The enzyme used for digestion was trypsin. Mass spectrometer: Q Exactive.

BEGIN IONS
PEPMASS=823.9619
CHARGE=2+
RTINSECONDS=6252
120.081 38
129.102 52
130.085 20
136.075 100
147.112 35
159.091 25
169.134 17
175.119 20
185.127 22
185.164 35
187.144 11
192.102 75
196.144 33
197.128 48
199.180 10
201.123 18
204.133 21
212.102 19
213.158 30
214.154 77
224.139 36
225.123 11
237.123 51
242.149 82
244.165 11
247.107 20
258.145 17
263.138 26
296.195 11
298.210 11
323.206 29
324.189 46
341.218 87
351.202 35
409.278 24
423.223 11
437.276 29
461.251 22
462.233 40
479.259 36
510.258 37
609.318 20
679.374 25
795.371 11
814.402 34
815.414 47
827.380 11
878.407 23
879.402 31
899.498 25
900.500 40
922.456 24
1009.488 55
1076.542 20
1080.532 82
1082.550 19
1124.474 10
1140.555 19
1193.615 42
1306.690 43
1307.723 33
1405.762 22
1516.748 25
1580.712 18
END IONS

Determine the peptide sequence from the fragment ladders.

From precursor m/z 823.9619 and charge 2+, the neutral mass comes to 1645.909 Da.

y ions in order from the C-terminus, measured from water plus a proton (19.018):
y1 147.112: +128.094 = K
y2 204.133: +57.021 = G
y3 351.202: +147.069 = F
y4 479.259: +128.057 = Q
y6 679.374: +200.115 = a gap, perhaps L/I + S, or T + V
y8 922.456: +243.082 = a gap, perhaps D + Q, or E + N, or G + W
y9 1009.488: +87.032 = S
y10 1080.532: +71.044 = A
y11 1193.615: +113.083 = L/I
y12 1306.690: +113.075 = L/I
y13 1405.762: +99.072 = V
What is left from the last y ion to MH+: 241.15 = a gap, perhaps L/I + Q

From a start of one proton (1.007), the b ions read from the N-terminal end:
b2 242.149: +241.142 = a gap, perhaps L/I + Q
b3 341.218: +99.069 = V

Combined: [241.142 Da]VLLAS[243.082 Da][200.115 Da]QFGK. These steps give only the mass of each gap. L stands for leucine or isoleucine, which have the same mass.

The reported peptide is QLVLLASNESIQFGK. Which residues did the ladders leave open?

- QL: calculated 241.143, observed 241.142
- NE: calculated 243.086, observed 243.082
- SI: calculated 200.116, observed 200.115
Total: 1645.904 Da calculated, 1645.909 Da from the precursor.

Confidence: confident
Annotation: 120.08 = imm(F), 129.10 = y1-H2O+, 130.09 = y1-NH3+, 147.11 = y1+, 185.13 = int(LA), 185.16 = int(LV-CO), 201.12 = int(SI), 204.13 = y2+, 213.16 = int(LV), 214.15 = a2+, 224.14 = b2-H2O+, 225.12 = b2-NH3+, 242.15 = b2+, 298.21 = int(LLA), 323.21 = b3-H2O+, 324.19 = b3-NH3+, 341.22 = b3+, 351.20 = y3+, 437.28 = b4-NH3+, 461.25 = y4-H2O+, 462.23 = y4-NH3+, 479.26 = y4+, 679.37 = y6+, 922.46 = y8+, 1009.49 = y9+, 1080.53 = y10+, 1193.62 = y11+, 1306.69 = y12+, 1405.76 = y13+